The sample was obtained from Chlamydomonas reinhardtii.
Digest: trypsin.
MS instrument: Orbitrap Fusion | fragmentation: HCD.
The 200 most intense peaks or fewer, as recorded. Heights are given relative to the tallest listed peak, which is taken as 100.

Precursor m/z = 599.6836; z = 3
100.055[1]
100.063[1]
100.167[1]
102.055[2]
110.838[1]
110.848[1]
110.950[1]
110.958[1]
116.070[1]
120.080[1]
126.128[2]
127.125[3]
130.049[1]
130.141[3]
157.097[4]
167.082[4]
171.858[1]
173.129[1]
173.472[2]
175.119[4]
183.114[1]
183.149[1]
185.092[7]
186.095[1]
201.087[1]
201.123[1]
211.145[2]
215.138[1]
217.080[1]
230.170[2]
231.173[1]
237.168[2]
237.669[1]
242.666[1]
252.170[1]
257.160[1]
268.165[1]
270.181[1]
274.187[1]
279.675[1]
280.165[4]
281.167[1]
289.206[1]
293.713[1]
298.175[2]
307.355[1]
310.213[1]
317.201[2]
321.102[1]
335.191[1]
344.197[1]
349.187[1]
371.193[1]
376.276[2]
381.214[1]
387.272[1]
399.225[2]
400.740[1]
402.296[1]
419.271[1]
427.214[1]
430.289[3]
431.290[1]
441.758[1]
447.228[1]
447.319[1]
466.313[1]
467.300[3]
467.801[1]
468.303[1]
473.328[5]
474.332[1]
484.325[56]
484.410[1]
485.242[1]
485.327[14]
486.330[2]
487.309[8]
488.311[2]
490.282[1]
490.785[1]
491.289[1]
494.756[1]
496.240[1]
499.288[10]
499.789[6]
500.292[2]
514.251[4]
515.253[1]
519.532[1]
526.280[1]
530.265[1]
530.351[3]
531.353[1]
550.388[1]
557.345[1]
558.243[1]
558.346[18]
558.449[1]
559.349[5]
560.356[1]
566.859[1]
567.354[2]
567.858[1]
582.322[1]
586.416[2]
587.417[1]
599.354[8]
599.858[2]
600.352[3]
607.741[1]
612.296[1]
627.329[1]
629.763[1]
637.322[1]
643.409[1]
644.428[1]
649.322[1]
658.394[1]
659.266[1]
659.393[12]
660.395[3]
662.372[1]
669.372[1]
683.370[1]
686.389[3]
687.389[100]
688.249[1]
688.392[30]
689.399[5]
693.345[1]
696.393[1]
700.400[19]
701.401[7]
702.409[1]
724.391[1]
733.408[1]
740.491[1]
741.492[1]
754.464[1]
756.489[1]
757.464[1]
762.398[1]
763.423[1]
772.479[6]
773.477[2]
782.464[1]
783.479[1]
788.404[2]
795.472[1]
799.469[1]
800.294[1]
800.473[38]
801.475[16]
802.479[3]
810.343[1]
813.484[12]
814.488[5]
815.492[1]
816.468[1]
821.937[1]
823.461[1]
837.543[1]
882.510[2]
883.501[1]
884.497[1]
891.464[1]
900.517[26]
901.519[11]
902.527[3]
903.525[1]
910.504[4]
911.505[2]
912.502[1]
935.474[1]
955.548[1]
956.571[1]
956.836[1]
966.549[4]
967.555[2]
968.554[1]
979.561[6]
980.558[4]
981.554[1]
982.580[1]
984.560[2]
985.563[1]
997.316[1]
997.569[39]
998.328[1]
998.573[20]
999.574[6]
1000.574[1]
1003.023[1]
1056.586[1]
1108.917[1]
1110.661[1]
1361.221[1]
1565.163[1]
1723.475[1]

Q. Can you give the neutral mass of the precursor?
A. First m/z − 1.00728, then × 3: 1796.029 Da.

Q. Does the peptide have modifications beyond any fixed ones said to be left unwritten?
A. Yes, specifically a TMT 6/10/11-plex tag on the N-terminus.

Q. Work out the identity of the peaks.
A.
175.12 y1+ +R
274.19 y2+ +V
387.27 y3+ +L
484.33 y4+ +P
242.67 y4++
700.40 y6+ +TD
813.48 y7+ +L
900.52 y8+ +S
997.57 y9+ +P
499.29 y9++
1110.66 y10+ +L
317.20 b1+ +[TMT6plex]-S
430.29 b2+ +L
487.31 b3+ +G
558.35 b4+ +A
687.39 b5+ +E
800.47 b6+ +L
984.56 b8+ +PS
257.16 y2-NH3+
466.31 y4-H2O+
467.30 y4-NH3+
582.32 y5-NH3+
683.37 y6-NH3+
795.47 y7-H2O+
882.51 y8-H2O+
441.76 y8-H2O++
979.56 y9-H2O+
490.28 y9-H2O++
669.37 b5-H2O+
782.46 b6-H2O+
966.55 b8-H2O+
289.21 a1+
402.30 a2+
530.35 a4+
659.39 a5+
772.48 a6+
157.10 PS-CO internal
167.08 PS-H2O internal
173.13 SL-CO internal
183.11 SL-H2O internal
183.15 LP-CO internal
185.09 PS internal
201.09 AE internal
201.12 SL internal
211.15 LP internal
215.14 LT internal
217.08 TD internal
280.17 LPS-H2O internal
298.18 LPS internal
310.21 PLV internal
371.19 LGAE internal
399.23 PSLT internal
514.25 PSLTD internal
102.06 imm. E
230.17 whole tag
126.13 reporter ion
127.13 reporter ion
130.14 reporter ion
186.10 PS internal iso1
231.17 whole tag iso1
281.17 LPS-H2O internal iso1
431.29 b2+ iso1
468.30 y4-NH3+ iso1
485.33 y4+ iso1
486.33 y4+ iso2
488.31 b3+ iso1
490.79 y9-H2O++ iso1
491.29 y9-H2O++ iso2
499.79 y9++ iso1
500.29 y9++ iso2
515.25 PSLTD internal iso1
531.35 a4+ iso1
559.35 b4+ iso1
560.36 b4+ iso2
660.40 a5+ iso1
688.39 b5+ iso1
689.40 b5+ iso2
701.40 y6+ iso1
702.41 y6+ iso2
773.48 a6+ iso1
801.48 b6+ iso1
802.48 b6+ iso2
814.49 y7+ iso1
815.49 y7+ iso2
901.52 y8+ iso1
902.53 y8+ iso2
903.53 y8+ iso3
967.56 b8-H2O+ iso1
968.55 b8-H2O+ iso2
980.56 y9-H2O+ iso1
981.55 y9-H2O+ iso2
985.56 b8+ iso1
998.57 y9+ iso1
999.57 y9+ iso2
1000.57 y9+ iso3

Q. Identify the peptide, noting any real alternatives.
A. [TMT6plex]-SLGAELPSLTDPLVR (confidence 0.99)

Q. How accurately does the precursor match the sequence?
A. Theoretical m/z 599.6822; mass error +2.4 ppm.

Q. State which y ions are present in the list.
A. y1, y2, y3, y4, y6, y7, y8, y9 and y10.

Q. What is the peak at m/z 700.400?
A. m/z 700.400: y6+, the last 6 residues (TDPLVR), charge 1+.

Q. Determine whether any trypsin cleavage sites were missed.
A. None were missed.